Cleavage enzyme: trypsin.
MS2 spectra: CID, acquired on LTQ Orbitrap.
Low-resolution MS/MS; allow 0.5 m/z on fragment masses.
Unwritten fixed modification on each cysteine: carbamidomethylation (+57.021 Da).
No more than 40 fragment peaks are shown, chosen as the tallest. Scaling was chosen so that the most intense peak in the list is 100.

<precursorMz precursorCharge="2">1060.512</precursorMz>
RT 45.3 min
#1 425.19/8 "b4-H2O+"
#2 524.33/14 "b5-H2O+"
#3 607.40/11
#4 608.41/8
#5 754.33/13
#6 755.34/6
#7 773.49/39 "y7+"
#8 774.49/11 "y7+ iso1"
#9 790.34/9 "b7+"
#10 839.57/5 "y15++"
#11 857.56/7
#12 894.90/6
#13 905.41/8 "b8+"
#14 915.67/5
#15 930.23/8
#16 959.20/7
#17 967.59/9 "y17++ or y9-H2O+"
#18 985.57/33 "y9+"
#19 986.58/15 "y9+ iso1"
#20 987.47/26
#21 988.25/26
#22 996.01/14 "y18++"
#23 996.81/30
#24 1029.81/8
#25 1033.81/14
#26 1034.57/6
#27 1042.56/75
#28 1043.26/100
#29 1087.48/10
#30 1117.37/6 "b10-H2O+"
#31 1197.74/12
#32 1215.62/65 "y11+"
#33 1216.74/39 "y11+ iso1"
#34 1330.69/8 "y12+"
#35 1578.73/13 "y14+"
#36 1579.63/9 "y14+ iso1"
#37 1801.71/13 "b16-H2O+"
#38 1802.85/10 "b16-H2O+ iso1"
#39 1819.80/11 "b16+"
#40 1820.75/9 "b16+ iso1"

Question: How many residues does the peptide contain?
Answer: It contains 19 residues.

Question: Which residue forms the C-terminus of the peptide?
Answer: Lysine [K].

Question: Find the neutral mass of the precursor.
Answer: Taking the proton mass 1.00728 off the m/z and then multiplying by 2 gives 2119.009 Da.

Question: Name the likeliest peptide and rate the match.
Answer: EGQQVTFDTEPDRMGKGPK
How sure: firm, 99%